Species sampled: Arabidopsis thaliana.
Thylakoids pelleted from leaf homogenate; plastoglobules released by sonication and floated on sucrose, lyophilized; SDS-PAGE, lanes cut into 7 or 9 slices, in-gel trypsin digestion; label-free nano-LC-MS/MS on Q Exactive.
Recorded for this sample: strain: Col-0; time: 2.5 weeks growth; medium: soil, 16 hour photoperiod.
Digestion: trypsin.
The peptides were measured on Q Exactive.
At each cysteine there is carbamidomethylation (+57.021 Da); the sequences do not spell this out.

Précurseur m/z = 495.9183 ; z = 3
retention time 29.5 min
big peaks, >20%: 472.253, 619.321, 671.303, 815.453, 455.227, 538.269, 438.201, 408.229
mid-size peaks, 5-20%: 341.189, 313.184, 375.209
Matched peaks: y4+ 472.253, y5+ +F 619.321, y7+ +PV 815.453, y7++ 408.229, b5+ 455.227, b7+ +TD 671.303, b5-NH3+ 438.201, b6-H2O+ 538.269
Potential peptides:
1. PGSVNTDPVFPNNK | strong
Formula: C65H100N18O22
Calculated mass: 1484.7260 Da
Precursor error: +4.8 ppm
Backbone bonds with an ion: 4 of 13
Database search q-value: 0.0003
Precursor neutral mass: 1484.733 Da